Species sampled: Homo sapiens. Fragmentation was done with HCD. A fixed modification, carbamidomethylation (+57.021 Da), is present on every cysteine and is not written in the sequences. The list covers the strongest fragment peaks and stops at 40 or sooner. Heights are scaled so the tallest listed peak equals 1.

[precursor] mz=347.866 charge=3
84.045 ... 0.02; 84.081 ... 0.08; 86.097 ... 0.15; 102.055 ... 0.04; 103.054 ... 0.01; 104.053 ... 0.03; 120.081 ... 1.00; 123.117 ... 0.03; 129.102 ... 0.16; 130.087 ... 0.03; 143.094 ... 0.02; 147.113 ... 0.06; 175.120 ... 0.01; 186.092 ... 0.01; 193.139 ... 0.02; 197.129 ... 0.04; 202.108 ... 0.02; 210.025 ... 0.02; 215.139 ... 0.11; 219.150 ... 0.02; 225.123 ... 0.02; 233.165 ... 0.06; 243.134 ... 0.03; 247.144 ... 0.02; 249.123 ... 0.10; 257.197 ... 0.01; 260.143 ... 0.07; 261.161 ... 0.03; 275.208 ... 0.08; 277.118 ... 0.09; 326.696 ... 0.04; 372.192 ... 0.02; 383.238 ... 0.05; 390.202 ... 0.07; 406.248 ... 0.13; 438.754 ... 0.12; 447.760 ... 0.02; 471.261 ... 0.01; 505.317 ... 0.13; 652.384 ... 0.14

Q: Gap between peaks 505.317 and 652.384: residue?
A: The gap amounts to 147.067; the matching residue is phenylalanine (F) at residue mass 147.068.

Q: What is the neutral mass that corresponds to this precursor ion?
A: Take the m/z, subtract 1.00728, multiply what remains by 3, and you get 1040.576 Da.

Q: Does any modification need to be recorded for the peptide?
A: No, none to report.

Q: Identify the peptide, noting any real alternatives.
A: FELFVMKK, high, 99%

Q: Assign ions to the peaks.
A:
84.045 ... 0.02 [imm. E-18]; 84.081 ... 0.08 [imm. K-17]; 86.097 ... 0.15 [imm. L/I]; 102.055 ... 0.04 [imm. E]; 103.054 ... 0.01 [none]; 104.053 ... 0.03 [imm. M]; 120.081 ... 1.00 [imm. F]; 123.117 ... 0.03 [none]; 129.102 ... 0.16 [y(1)-18]; 130.087 ... 0.03 [y(1)-17]; 143.094 ... 0.02 [none]; 147.113 ... 0.06 [y(1)]; 175.120 ... 0.01 [none]; 186.092 ... 0.01 [none]; 193.139 ... 0.02 [none]; 197.129 ... 0.04 [none]; 202.108 ... 0.02 [none]; 210.025 ... 0.02 [none]; 215.139 ... 0.11 [internal EL-28]; 219.150 ... 0.02 [internal FV-28]; 225.123 ... 0.02 [internal EL-18]; 233.165 ... 0.06 [internal LF-28]; 243.134 ... 0.03 [internal EL]; 247.144 ... 0.02 [internal FV]; 249.123 ... 0.10 [a(2)]; 257.197 ... 0.01 [y(2)-18]; 260.143 ... 0.07 [internal MK]; 261.161 ... 0.03 [internal LF]; 275.208 ... 0.08 [y(2)]; 277.118 ... 0.09 [b(2)]; 326.696 ... 0.04 [y(5)^2]; 372.192 ... 0.02 [b(3)-18]; 383.238 ... 0.05 [y(6)^2]; 390.202 ... 0.07 [b(3)]; 406.248 ... 0.13 [y(3)]; 438.754 ... 0.12 [y(7)-18^2]; 447.760 ... 0.02 [y(7)^2]; 471.261 ... 0.01 [none]; 505.317 ... 0.13 [y(4)]; 652.384 ... 0.14 [y(5)]